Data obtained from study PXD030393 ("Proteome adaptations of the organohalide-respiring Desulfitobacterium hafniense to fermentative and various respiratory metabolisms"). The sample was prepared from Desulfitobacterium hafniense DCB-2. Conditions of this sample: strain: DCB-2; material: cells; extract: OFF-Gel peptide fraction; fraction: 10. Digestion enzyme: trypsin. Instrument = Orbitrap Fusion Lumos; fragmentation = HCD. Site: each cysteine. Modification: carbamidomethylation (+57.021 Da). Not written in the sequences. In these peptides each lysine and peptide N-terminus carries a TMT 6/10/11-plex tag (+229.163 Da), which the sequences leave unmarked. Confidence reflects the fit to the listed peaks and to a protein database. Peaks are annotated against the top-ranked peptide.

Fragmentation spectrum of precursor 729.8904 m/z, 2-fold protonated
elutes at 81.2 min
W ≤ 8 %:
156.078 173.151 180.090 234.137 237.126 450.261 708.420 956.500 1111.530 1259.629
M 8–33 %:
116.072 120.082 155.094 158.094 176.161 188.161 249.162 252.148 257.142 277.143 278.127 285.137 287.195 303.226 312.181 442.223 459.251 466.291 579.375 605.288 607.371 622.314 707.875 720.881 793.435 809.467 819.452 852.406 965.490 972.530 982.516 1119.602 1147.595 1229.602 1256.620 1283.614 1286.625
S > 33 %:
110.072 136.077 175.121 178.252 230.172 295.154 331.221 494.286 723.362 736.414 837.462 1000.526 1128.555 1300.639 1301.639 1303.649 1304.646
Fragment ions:
110.072,imm H
120.082,imm F
136.077,imm Y
158.094,y1-NH3
175.121,y1
230.172,cleaved tag
257.142,FH-CO internal
285.137,FH internal
295.154,y2-NH3
303.226,a1
312.181,y2
331.221,b1
442.223,y3-NH3
459.251,y3
466.291,a2
494.286,b2
579.375,a3
605.288,y4-NH3
607.371,b3
622.314,y4
708.420,a4
720.881,precursor-H2O++
723.362,y5
736.414,b4
809.467,a5
819.452,b5-H2O
837.462,b5
852.406,y6
965.490,y7
972.530,a6
982.516,b6-H2O
1000.526,b6
1111.530,y8-NH3
1119.602,a7
1128.555,y8
1147.595,b7
Suggested sequence: TYIETYFHR
Chance of being right: 0.99
Mods: only the fixed ones | Molecular formula: C66[13C]4H100N15[15N]O18 | Mass error: +10.7 ppm | Intensity explained: 69% | Bonds covered: 8 of 8 | Protein match: DNA polymerase I (polA, B8FU82) | Position in protein: 728-736 | Measured neutral mass: 1457.766 Da | Order not fixed by the main ion series: none